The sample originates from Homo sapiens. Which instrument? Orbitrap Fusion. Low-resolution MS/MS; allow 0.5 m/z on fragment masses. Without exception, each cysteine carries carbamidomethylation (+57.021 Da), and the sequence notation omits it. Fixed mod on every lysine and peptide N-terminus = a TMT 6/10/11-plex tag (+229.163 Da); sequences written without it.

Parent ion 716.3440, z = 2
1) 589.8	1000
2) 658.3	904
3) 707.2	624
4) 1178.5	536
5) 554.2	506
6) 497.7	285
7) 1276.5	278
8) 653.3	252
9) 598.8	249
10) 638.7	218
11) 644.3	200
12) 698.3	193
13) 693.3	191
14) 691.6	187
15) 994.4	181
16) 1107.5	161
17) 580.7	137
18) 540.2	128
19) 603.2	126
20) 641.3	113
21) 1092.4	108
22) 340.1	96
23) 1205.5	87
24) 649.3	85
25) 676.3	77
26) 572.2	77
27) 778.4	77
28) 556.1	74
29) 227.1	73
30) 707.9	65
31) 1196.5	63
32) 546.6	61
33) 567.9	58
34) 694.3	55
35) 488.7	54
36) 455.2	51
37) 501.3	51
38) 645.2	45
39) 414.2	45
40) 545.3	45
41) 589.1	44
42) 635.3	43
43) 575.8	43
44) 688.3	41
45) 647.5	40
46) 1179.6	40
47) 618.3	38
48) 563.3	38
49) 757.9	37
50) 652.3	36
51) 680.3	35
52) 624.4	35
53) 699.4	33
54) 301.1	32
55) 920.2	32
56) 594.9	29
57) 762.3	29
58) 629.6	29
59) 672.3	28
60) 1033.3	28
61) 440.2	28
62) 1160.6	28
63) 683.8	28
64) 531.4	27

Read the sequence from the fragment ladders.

The precursor m/z of 716.3440 at charge 2+ translates to a neutral mass of 1430.673 Da.

Stepping through the y ions from the C-terminus, beginning from water plus a proton (19.018):
y2 227.1: +208.1 = a mass that would fit A + H
y3 340.1: +113.0 = L/I
y4 455.2: +115.1 = D
y5 556.1: +100.9 = T
y6 693.3: +137.2 = H
Difference between MH+ and the last y ion: 738.4 = a gap, not read here

From a start of one proton (1.007), the b ions read from the N-terminal end:
b1 301.1: +300.1 = A with the terminal +229.16
b2 414.2: +113.1 = L/I
b3 501.3: +87.1 = S
b4 572.2: +70.9 = A
b ion 1092.4: +520.2 = a mass that would fit K(+229.16) + Y
b ion 1205.5: +113.1 = L/I
b ion 1276.5: +71.0 = A
What remains between the final b ion and the whole peptide (MH+, less water)? 137.2 = H

Given the precursor mass, the b ion at 572.2 and the y ion at 693.3 break bonds that are 167.2 apart: a gap, not read here

Sequence with mass gaps: ALSA{167.2}HTDLAH. L = Leu or Ile.

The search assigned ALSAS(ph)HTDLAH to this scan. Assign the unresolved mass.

167.2: S(ph), 166.998 by calculation
Its calculated mass is 1430.676 Da, and the precursor gives 1430.673.

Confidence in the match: very likely
Matched peaks: y2 (227.1), b1 (301.1), y3 (340.1), b2 (414.2), b7-H3PO4++ (440.2), y4 (455.2), b8-H3PO4++ (497.7), b3 (501.3), b4-H2O or b9-H3PO4++ (554.2), y5 (556.1), b4 (572.2), b10-H3PO4++ (589.8), b9++ (603.2), b10++ (638.7), b5-H3PO4 (641.3), y6 (693.3), y6 isotope (694.3), precursor-H2O++ (707.2), y7-H3PO4 (762.3), b6-H3PO4 (778.4), y9-H3PO4 (920.2), b8-H3PO4 (994.4), y10-H3PO4 (1033.3), b8 (1092.4), b9-H3PO4 (1107.5), b10-H3PO4 (1178.5), b10-H3PO4 isotope (1179.6), b9 (1205.5), b10 (1276.5)